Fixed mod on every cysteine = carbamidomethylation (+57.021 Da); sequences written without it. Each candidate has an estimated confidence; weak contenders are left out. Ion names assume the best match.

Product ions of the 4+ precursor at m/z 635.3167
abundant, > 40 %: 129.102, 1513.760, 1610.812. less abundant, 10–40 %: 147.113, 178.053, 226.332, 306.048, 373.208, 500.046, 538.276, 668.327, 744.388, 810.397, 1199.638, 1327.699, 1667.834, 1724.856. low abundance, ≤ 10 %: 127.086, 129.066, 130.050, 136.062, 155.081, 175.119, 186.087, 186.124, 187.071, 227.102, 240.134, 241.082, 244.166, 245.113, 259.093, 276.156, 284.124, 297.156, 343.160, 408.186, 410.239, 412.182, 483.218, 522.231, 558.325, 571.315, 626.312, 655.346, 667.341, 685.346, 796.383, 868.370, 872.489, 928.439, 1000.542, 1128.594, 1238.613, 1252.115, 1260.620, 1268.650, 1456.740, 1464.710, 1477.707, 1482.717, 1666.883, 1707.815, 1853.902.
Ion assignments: 1610.812 = y15; 1513.760 = y14; 129.102 = y1-18; 373.208 = y3; 1724.856 = y17; 744.388 = y7; 1199.638 = y11; 147.113 = y1; 1327.699 = y12; 668.327 = b6-17; 1667.834 = y16; 284.124 = PGE internal; 241.082 = EE-18 internal; 1456.740 = y13; 155.081 = GP internal; 928.439 = b9; 410.239 = b4-17; 127.086 = GP-28 internal; 872.489 = y8; 558.325 = y5; 227.102 = PE internal; 259.093 = EE internal; 412.182 = PGEQ internal; 297.156 = b3-17; 1000.542 = y9; 187.071 = EG internal; 1707.815 = y17-17; 655.346 = y12-18^2; 186.124 = GK internal; 276.156 = y2; 186.087 = b2; 483.218 = PGEQA internal; 796.383 = b7-18; 667.341 = b6-18; 685.346 = b6; 1853.902 = y18; 1128.594 = y10
Leading candidate: QGKLEEEGGPGEQAQQKGEGKPEK [99%]
PTMs: none
Taxon: Rattus norvegicus
Observed mass: 2537.238 Da

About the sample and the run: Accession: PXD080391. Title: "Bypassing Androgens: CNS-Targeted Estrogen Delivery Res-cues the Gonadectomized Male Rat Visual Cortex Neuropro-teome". Organism(s): Rattus norvegicus. Experimental condition: strain: Brown Norway; material: visual cortex; treatment: orchiectomy. Proteolysis was carried out with trypsin. Data were collected on Orbitrap Exploris 480.